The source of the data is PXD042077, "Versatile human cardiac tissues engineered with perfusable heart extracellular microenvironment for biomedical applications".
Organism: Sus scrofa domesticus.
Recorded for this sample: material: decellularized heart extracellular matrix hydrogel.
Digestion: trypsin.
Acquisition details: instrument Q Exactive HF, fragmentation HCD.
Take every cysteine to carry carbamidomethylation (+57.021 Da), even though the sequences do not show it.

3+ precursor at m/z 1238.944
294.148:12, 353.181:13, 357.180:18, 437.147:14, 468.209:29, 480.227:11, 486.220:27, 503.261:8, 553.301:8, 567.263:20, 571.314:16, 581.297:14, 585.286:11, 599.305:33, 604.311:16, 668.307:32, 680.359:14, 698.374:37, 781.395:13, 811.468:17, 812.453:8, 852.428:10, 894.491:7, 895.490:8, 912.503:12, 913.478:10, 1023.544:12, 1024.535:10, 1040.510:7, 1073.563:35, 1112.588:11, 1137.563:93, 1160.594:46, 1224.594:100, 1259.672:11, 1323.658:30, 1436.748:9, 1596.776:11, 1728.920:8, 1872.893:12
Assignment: EIQDIVLTEAESVGSSAIFECLVSPSTAITSWM[+15.9949]K, 99%
Formula: C162H260N38O57S2
Monoisotopic mass: 3713.8056 Da
Explained intensity: 93%
Bond coverage: 19 of 33
Residues whose order the peaks leave open: E1-D4, E9-A10, E11-I18, F19-E20, S26-T27, M33-K34
Marked peaks:
294.148:12 = y2, 353.181:13 = b3-H2O, 357.180:18 = internal IQD, 437.147:14 = internal FEC, 468.209:29 = b4-H2O, 480.227:11 = y3, 486.220:27 = b4, 503.261:8 = y4-CH4SO, 553.301:8 = none, 567.263:20 = y4, 571.314:16 = none, 581.297:14 = b5-H2O, 585.286:11 = none, 599.305:33 = b5, 604.311:16 = y5-CH4SO, 668.307:32 = y5, 680.359:14 = b6-H2O, 698.374:37 = b6, 781.395:13 = y6, 811.468:17 = b7, 812.453:8 = none, 852.428:10 = y7, 894.491:7 = b8-H2O, 895.490:8 = b8-NH3, 912.503:12 = b8, 913.478:10 = none, 1023.544:12 = b9-H2O, 1024.535:10 = b9-NH3, 1040.510:7 = y9, 1073.563:35 = y10-CH4SO, 1112.588:11 = b10, 1137.563:93 = y10, 1160.594:46 = y11-CH4SO, 1224.594:100 = y11, 1259.672:11 = y12-CH4SO, 1323.658:30 = y12, 1436.748:9 = y13, 1596.776:11 = y14, 1728.920:8 = none, 1872.893:12 = y16